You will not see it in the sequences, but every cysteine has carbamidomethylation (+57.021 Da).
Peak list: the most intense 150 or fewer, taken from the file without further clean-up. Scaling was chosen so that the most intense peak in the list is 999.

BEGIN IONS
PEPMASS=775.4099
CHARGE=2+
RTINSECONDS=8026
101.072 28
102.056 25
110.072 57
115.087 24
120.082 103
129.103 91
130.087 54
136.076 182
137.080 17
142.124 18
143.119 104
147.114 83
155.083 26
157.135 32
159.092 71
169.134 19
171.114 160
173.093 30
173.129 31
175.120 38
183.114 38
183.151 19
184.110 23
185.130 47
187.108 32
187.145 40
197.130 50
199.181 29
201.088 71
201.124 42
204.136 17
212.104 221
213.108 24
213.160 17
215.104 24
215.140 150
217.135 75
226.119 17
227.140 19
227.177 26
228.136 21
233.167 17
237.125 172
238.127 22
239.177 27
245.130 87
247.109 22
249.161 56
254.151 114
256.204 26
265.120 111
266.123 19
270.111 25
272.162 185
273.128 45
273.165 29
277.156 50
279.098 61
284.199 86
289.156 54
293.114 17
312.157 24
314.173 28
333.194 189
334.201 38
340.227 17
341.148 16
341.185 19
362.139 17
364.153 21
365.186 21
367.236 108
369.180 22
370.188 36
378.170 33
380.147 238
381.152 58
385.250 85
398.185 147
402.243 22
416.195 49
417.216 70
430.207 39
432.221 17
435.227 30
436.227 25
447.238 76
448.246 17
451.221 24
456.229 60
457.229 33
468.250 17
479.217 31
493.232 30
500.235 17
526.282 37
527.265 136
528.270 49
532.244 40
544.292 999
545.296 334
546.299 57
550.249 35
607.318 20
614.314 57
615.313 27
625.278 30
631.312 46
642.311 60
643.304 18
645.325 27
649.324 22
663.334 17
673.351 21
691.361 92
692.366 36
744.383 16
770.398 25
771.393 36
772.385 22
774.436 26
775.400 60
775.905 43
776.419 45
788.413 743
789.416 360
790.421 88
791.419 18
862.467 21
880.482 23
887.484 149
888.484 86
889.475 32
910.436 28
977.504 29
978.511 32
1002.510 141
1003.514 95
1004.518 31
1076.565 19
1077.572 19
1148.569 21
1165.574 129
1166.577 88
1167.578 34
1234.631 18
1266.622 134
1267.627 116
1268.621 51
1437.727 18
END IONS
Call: LGITYDVPFPNWK
Conf.: 99%
Other candidates: n/a
Mods: none
Chemical formula: C76H108N16O19
Precursor mass error: +4.9 ppm
Intensity explained: 78%
From protein: Erg251p (ERG251, A0A1D8PLB5)
Location: 134-146
Explained peaks:
120.082 immonium F
129.103 y1-H2O
130.087 y1-NH3
136.076 immonium Y
137.080 immonium Y+i
143.119 a2
147.114 y1
159.092 immonium W
169.134 int. VP-CO
171.114 b2
184.110 int. PN-CO
187.108 int. DV-CO
187.145 int. IT-CO
197.130 int. VP
212.104 int. PN
213.108 int. PN+i
215.104 int. DV
215.140 int. IT
217.135 int. PF-CO
237.125 int. TY-CO
238.127 int. TY-CO+i
245.130 int. PF
247.109 int. TY-H2O
254.151 int. GIT-H2O
256.204 a3
265.120 int. TY
266.123 int. TY+i
272.162 int. GIT
273.165 int. GIT+i
279.098 int. YD
284.199 b3
312.157 int. DVP
333.194 y2
362.139 int. TYD-H2O
367.236 b4-H2O
378.170 int. YDV
380.147 int. TYD
381.152 int. TYD+i
385.250 b4
398.185 int. PNW
430.207 y3-NH3
435.227 int. GITY
447.238 y3
456.229 int. PFPN
457.229 int. PFPN+i
479.217 int. TYDV
493.232 int. ITYD
526.282 y4-H2O
527.265 y4-NH3
528.270 y4-NH3+i
544.292 y4
545.296 y4+i
546.299 y4+2i
642.311 int. PFPNW
645.325 b6-H2O
663.334 b6
691.361 y5
692.366 y5+i
771.393 y6-NH3
788.413 y6
789.416 y6+i
790.421 y6+2i
791.419 y6+3i
887.484 y7
888.484 y7+i
1002.510 y8
1003.514 y8+i
1004.518 y8+2i
1165.574 y9
1166.577 y9+i
1167.578 y9+2i
1266.622 y10
1267.627 y10+i
1268.621 y10+2i

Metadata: Sample: Candida albicans. Conditions of this sample: material: isolated mitochondria; extract: FASP trypsin digest. Proteolysis: trypsin. These are HCD spectra acquired on LTQ Orbitrap Elite.